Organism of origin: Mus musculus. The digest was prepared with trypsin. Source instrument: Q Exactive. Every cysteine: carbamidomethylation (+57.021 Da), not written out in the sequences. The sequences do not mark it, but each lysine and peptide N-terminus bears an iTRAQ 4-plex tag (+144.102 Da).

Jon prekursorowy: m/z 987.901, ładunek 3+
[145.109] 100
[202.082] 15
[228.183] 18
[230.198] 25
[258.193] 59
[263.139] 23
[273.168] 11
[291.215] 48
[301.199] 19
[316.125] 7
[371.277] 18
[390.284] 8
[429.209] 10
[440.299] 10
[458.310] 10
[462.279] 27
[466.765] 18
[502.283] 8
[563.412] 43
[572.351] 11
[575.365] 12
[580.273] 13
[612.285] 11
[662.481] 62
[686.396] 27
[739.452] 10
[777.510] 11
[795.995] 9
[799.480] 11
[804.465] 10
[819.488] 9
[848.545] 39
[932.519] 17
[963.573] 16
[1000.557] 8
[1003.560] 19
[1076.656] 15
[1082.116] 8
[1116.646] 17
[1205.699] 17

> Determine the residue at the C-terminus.
K, lysine.

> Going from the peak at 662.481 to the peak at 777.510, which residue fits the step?
The gap equals 115.029 and corresponds to aspartate (D), which has a residue mass of 115.027.

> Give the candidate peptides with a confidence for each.
IISNNLSNIEELKEIDADVKK
Estimated confidence: very high, 99%
Could also be: -

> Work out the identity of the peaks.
{"cleaved tag": 145.11, "int SN": 202.08, "a1": 230.20, "b1": 258.19, "y1": 291.22, "int SNN": 316.13, "b2": 371.28, "int ISNN": 429.21, "b3-H2O": 440.30, "b3": 458.31, "y2": 563.41, "b4": 572.35, "y3": 662.48, "b5": 686.40, "y9++": 739.45, "y4": 777.51, "y10++": 796.00, "b6": 799.48, "y5": 848.55, "y6": 963.57, "b8": 1000.56, "y7": 1076.66, "y15++": 1082.12, "y8": 1205.70}

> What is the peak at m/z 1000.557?
m/z 1000.557 = b8; the first 8 residues (IISNNLSN), charge 1+.

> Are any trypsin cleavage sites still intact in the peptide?
After K13 and K20; 2 in total.

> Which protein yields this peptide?
Pyruvate dehydrogenase E1 component subunit alpha, testis-specific form, mitochondrial (Pdha2, P35487), residues 325 to 345.

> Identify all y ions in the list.
y1, y2, y3, y4, y5, y6, y7, y8, y9, y10 and y15.